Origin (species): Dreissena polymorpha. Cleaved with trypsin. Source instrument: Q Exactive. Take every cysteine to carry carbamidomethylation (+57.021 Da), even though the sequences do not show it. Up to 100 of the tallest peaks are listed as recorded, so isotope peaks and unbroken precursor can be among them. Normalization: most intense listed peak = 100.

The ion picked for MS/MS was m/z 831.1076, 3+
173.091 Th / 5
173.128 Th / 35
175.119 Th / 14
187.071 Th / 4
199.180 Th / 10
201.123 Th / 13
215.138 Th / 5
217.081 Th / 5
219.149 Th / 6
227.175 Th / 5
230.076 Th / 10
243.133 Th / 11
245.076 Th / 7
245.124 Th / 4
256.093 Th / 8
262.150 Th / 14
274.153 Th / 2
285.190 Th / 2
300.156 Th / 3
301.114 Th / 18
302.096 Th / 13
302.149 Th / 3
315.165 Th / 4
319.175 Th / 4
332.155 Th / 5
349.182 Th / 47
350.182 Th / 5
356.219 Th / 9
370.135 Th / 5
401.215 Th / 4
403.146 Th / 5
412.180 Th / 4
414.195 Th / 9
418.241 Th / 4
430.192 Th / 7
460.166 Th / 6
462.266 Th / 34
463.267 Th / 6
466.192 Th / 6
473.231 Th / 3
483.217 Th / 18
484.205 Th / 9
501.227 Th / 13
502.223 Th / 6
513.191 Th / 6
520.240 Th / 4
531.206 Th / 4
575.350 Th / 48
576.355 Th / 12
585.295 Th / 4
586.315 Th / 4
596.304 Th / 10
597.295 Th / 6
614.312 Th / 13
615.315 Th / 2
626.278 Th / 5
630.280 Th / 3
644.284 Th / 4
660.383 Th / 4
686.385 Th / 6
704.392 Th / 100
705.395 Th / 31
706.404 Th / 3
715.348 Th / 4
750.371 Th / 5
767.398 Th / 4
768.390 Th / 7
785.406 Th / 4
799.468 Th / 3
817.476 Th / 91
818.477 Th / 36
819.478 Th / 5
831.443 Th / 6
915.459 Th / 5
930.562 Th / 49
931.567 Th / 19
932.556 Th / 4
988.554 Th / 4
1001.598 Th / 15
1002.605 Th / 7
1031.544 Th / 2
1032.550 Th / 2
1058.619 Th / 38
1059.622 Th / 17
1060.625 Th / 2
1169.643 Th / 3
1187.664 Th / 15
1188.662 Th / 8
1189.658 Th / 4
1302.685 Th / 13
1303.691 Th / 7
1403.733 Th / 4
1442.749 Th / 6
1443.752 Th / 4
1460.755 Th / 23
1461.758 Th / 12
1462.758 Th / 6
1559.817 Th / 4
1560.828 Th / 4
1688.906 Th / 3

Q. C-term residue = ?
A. The residue is arginine (R).

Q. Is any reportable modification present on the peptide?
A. Yes, it has carbamylation on K7.

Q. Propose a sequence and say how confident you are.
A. SINDAIK(carb)FVGTDEGALIEILSSR, good, 90%

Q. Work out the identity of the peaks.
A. 704.392 y6, 817.476 y7, 930.562 y8, 575.350 y5, 349.182 y3, 1058.619 y10, 818.477 y7 iso1, 173.128 a2, 462.266 y4, 705.395 y6 iso1, 1460.755 y14, 931.567 y8 iso1, 301.114 int NDA, 483.217 b5-18, 1059.622 y10 iso1, 1187.664 y11, 1001.598 y9, 262.150 y2, 175.119 y1, 1302.685 y12, 501.227 b5, 302.096 int DEG, 201.123 b2, 614.312 b6, 1461.758 y14 iso1, 576.355 y5 iso1, 243.133 int IE, 596.304 b6-18, 230.076 int ND, 199.180 int LI-28, 356.219 int LIE, 484.205 b5-17, 414.195 int INDA, 1188.662 y11 iso1, 1303.691 y12 iso1, 245.076 int DE, 768.390 b7-17, 430.192 b4, 1002.605 y9 iso1, 463.267 y4 iso1, 686.385 y6-18, 1442.749 y14-18, 1462.758 y14 iso2, 215.138 int IE-28, 819.478 y7 iso2, 332.155 y3-17, 350.182 y3 iso1, 227.175 int LI, 403.146 int GTDE, 217.081 int TD, 915.459 b8-17, 1189.658 y11 iso2, 785.406 b7, 1443.752 y14-18 iso1, 586.315 a6, 418.241 int K(carb)FV, 319.175 int K(carb)F, 767.398 b7-18, 1559.817 y15, 315.165 b3, 187.071 int DA, 1403.733 y13, 245.124 y2-17, 1560.828 y15 iso1, 412.180 b4-18, 473.231 a5, 300.156 int DAI, 706.404 y6 iso2, 799.468 y7-18, 1169.643 y11-18, 1032.550 b9 iso1, 285.190 int IK(carb), 615.315 b6 iso1, 1031.544 b9, 1060.625 y10 iso2

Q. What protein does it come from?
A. Annexin (DPMN_098065, A0A9D4R6A9), residues 104 to 126 (shared; other genes: 1).

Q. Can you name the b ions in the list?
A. b2, b3, b4, b5, b6, b7 and b9.